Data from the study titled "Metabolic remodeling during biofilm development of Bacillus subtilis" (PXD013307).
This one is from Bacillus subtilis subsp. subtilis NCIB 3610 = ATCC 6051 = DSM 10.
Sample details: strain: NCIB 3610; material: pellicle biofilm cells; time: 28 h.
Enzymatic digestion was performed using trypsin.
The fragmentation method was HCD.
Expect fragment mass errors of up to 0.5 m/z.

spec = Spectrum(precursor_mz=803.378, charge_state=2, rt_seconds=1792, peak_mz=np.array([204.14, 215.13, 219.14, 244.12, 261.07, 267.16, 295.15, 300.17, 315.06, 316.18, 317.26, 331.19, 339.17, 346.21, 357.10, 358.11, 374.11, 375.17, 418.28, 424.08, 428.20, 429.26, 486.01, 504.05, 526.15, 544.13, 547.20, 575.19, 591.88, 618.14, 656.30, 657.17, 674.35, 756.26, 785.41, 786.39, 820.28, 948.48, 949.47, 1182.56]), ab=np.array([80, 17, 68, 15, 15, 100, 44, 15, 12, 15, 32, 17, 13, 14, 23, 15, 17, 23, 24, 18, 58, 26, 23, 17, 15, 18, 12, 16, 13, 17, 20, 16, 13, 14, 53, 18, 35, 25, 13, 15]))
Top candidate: YMESFKSDAETIGK - secure, 99%
Intensity explained: 46%; Bonds covered: 8 of 13; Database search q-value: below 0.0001; From protein: Petrobactin-binding protein YclQ (yclQ, P94421); Location: 148-161; Taxon: Bacillus subtilis; Residues whose order the peaks leave open: Y1-M2, S4-F5, S7-A9, G13-K14
Annotated peaks: 204.14 y2+, 317.26 y3+, 418.28 y4+, 547.20 y5+, 820.28 y8+, 948.48 y9+, 1182.56 y11+, 591.88 y11++, 656.30 y12++, 295.15 b2+, 424.08 b3+, 786.39 b6+, 300.17 y3-NH3+, 267.16 a2+, 949.47 y9+ iso1